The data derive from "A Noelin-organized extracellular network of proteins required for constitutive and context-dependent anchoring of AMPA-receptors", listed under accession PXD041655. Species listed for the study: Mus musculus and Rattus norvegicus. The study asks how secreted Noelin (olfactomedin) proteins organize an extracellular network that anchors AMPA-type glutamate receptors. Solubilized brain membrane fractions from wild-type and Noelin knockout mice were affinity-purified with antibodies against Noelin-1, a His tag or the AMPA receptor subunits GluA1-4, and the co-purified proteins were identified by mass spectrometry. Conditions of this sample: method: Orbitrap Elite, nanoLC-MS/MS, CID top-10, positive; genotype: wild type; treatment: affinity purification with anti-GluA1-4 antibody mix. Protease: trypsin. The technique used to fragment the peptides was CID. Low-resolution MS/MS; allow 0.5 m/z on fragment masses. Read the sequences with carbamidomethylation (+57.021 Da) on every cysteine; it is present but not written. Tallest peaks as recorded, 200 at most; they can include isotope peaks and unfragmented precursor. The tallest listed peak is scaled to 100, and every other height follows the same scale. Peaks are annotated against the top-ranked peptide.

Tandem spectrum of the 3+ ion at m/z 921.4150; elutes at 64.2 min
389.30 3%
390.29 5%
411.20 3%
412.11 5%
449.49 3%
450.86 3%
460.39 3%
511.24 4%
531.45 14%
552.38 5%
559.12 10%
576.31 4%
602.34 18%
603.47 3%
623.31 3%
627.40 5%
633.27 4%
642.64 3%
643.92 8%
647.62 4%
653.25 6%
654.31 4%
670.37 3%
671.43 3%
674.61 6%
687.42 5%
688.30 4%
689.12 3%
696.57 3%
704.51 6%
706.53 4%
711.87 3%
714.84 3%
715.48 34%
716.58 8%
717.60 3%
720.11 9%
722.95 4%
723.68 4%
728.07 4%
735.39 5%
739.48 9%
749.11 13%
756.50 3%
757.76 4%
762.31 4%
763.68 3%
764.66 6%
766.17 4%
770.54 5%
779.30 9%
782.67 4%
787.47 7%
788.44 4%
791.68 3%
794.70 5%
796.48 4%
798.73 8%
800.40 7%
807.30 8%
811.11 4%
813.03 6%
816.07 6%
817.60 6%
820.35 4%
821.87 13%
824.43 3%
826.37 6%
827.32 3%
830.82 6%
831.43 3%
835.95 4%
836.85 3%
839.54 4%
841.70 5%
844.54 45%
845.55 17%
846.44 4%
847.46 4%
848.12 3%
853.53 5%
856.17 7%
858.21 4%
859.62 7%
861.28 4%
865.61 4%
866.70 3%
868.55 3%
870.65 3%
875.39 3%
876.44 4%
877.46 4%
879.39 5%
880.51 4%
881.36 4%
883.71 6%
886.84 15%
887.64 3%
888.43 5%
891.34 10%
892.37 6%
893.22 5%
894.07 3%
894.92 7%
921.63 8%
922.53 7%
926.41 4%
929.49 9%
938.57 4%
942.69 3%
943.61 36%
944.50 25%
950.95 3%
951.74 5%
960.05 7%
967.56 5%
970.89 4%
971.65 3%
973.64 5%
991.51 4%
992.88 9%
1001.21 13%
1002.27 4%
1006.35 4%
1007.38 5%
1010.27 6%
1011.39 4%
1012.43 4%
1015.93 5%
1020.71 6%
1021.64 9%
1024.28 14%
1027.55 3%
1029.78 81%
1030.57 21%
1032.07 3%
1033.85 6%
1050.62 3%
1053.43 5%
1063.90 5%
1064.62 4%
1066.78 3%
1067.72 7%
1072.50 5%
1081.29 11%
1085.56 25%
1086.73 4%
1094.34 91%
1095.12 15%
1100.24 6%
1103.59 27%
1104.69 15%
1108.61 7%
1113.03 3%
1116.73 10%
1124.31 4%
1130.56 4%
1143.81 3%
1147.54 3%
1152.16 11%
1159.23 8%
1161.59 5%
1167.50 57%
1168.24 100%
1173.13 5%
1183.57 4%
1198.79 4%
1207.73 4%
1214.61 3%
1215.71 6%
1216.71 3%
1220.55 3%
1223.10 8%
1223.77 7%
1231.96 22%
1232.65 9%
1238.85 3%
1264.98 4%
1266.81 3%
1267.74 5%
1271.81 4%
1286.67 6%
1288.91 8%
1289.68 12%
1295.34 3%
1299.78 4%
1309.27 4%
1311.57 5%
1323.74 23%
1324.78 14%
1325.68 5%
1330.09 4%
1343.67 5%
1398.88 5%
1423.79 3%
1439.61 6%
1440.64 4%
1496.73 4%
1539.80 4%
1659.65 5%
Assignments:
| m/z | ion |
|---|---|
| 460.39 | y4 |
| 531.45 | y5 |
| 602.34 | y6 |
| 715.48 | y7 |
| 844.54 | y8 |
| 943.61 | y9 |
| 1103.59 | y10 |
| 1323.74 | y12 |
| 886.84 | y15++ |
| 1001.21 | y17++ |
| 1029.78 | y18++ |
| 1094.34 | y19++ |
| 1167.50 | y20++ |
| 1231.96 | y21++ |
| 576.31 | b5 |
| 762.31 | b7 |
| 876.44 | b8 |
| 991.51 | b9 |
| 1147.54 | b10 |
| 1439.61 | b12 |
| 1496.73 | b13 |
| 749.11 | b13++ |
| 1659.65 | b14 |
| 1024.28 | b17++ |
| 1081.29 | b18++ |
| 1116.73 | b19++ |
| 1152.16 | b20++ |
| 603.47 | y6 isotope |
| 716.58 | y7 isotope |
| 845.55 | y8 isotope |
| 944.50 | y9 isotope |
| 1104.69 | y10 isotope |
| 1440.64 | b12 isotope |
Proposed peptides:
  NAN(deam)QFEGNDRYEGYCVELAAEIAK [0.30]
  NANQ(deam)FEGNDRYEGYCVELAAEIAK [0.30]
  N(deam)ANQFEGNDRYEGYCVELAAEIAK [0.15]
  NANQFEGN(deam)DRYEGYCVELAAEIAK [0.10]
The peaks do not settle the modification site.
Neutral mass: 2761.223 Da